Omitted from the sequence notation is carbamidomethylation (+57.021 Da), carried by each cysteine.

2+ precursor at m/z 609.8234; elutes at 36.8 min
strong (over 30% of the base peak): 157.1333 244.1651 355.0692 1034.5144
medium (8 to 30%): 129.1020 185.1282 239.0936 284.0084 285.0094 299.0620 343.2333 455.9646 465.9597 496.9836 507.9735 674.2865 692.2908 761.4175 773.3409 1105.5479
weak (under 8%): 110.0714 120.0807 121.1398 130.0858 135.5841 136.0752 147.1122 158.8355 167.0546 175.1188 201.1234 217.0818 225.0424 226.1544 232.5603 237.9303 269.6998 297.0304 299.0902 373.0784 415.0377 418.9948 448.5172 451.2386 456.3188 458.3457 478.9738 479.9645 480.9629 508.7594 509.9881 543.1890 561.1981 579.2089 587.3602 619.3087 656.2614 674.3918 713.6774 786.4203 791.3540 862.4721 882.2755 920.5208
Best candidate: LAN[+0.9840]GTSSMIVPK (0.99)
PTMs: deamidation on N3
Elemental formula: C52H91N13O18S
Calculated monoisotopic mass: 1217.6326 Da
Explained intensity: 41%
Bonds covered: 10 of 11
From protein: F-box/WD repeat-containing protein 1A (BTRC, Q9Y297)
Location: 111-122
Taxon: Homo sapiens
Precursor neutral mass: 1217.632 Da
Order not fixed by the main ion series: N3-G4
Peak identities:
y1-H2O: 129.1020
y1-NH3: 130.0858
y1: 147.1122
a2: 157.1333
b2: 185.1282
y2-H2O: 226.1544
y2: 244.1651
y3: 343.2333
y9-H2O²⁺: 451.2386
y4: 456.3188
y10-H2O²⁺: 508.7594
y5: 587.3602
y6: 674.3918
y7: 761.4175
y8: 862.4721
y10: 1034.5144
y11: 1105.5479

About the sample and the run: Sample species: Homo sapiens. Digestion enzyme: trypsin. Peptides were fragmented with HCD.